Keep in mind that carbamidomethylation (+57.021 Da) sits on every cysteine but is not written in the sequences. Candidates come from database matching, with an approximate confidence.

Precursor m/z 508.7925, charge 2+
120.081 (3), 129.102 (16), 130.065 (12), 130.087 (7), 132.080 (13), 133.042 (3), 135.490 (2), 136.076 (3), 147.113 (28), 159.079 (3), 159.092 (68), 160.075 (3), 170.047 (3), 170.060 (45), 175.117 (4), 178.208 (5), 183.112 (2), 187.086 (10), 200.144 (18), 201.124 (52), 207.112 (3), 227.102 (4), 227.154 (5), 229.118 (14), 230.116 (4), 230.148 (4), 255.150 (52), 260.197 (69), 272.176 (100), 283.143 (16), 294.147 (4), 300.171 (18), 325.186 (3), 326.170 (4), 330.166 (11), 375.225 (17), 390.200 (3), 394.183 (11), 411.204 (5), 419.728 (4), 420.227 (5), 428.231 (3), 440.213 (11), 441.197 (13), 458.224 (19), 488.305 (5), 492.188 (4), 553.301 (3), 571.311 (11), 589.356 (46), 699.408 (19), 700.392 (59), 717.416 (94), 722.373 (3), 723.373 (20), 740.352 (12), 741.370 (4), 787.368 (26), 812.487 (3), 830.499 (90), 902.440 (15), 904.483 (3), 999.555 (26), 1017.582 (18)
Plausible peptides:
#1 WLQTLDLK [99%]
PTMs: none | Calculated monoisotopic mass: 1015.5702 Da | Precursor mass error: +0.2 ppm | Matched intensity: 64% | Bonds covered: 7 of 7
Fragment annotation:
* 129.102 = y1-H2O
* 130.087 = y1-NH3
* 147.113 = y1
* 159.092 = immonium W
* 201.124 = int(LD-CO)
* 229.118 = int(LD)
* 230.116 = int(QT)
* 260.197 = y2
* 272.176 = a2
* 300.171 = b2
* 330.166 = int(TLD)
* 375.225 = y3
* 411.204 = b3-NH3
* 428.231 = b3
* 458.224 = int(QTLD)
* 488.305 = y4
* 589.356 = y5
* 699.408 = y6-H2O
* 700.392 = y6-NH3
* 717.416 = y6
* 812.487 = y7-H2O
* 830.499 = y7

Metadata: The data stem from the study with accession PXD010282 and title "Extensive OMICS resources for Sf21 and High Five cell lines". Species in the dataset: Spodoptera frugiperda and Trichoplusia ni. Sample conditions: strain: High Five; material: cells; extract: tryptic peptides, high pH reversed-phase prefractionated; method: MaxQuant Andromeda peak list, HCD FTMS. Enzyme: trypsin. Charge deconvolution was applied to those fragments whose charge was readable.